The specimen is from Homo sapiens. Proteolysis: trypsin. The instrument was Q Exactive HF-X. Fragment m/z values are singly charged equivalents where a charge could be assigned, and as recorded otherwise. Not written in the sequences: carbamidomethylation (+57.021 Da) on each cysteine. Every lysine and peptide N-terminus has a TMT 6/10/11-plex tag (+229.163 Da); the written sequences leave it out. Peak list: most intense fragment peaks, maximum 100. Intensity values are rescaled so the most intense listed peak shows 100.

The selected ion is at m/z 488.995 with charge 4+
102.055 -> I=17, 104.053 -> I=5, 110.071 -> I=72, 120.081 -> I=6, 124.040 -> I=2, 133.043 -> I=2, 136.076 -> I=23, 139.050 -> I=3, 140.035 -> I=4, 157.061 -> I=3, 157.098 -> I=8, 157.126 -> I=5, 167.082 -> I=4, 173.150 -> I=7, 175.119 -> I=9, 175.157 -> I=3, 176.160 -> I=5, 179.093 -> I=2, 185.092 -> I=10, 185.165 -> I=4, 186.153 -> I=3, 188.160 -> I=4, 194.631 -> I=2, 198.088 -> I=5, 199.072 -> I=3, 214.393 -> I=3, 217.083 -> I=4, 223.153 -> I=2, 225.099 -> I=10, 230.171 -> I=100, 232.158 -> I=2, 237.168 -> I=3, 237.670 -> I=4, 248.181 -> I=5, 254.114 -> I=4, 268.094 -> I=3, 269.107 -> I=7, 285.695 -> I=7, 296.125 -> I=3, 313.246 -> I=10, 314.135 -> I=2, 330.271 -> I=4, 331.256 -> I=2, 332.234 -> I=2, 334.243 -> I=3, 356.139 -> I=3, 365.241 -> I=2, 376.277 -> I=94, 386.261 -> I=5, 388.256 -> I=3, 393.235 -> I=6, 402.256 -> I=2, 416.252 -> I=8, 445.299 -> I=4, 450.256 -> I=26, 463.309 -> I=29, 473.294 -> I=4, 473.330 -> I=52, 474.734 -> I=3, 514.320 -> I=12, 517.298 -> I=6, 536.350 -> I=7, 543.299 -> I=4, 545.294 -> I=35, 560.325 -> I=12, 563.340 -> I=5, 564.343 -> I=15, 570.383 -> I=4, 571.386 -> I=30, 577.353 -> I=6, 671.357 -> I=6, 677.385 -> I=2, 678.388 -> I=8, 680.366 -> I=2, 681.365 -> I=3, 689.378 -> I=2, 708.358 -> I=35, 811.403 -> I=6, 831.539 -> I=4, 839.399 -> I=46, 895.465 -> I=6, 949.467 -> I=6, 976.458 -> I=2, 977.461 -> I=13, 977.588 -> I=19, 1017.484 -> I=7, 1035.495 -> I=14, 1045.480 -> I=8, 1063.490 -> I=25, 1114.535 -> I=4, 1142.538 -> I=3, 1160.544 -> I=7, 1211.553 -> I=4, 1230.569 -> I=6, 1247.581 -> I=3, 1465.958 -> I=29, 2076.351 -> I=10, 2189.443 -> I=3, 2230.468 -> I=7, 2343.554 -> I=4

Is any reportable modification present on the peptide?
None to report.

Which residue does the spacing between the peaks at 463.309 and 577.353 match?
Peak-to-peak difference 114.044; matches asparagine (N), residue mass 114.043.

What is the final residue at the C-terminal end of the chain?
K (lysine).

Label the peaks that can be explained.
376.277 [y1 +K], 463.309 [y2 +S], 232.158 [y2++], 577.353 [y3 +N], 416.252 [b1 +W], 545.294 [b2 +E], 708.358 [b3 +Y], 839.399 [b4 +M], 976.458 [b5 +H], 1063.490 [b6 +S], 1160.544 [b7 +P], 1247.581 [b8 +S], 445.299 [y2-H2O], 223.153 [y2-H2O++], 560.325 [y3-NH3], 1045.480 [b6-H2O], 1142.538 [b7-H2O], 388.256 [a1], 517.298 [a2], 680.366 [a3], 811.403 [a4], 1035.495 [a6], 157.098 [int. SP-CO], 167.082 [int. SP-H2O], 185.092 [int. SP], 199.072 [int. SE-H2O], 217.083 [int. SE], 225.099 [int. HS], 269.107 [int. MH], 296.125 [int. PSE-H2O], 314.135 [int. PSE], 356.139 [int. MHS], 102.055 [immonium E], 104.053 [immonium M], 110.071 [immonium H], 136.076 [immonium Y], 230.171 [tag ion]

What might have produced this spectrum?
WEYMHSPSENSK, near certain, 99%

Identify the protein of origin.
Oxygen-dependent coproporphyrinogen-III oxidase, mitochondrial (CPOX, P36551), residues 427 to 438.

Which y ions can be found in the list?
y1, y2 and y3.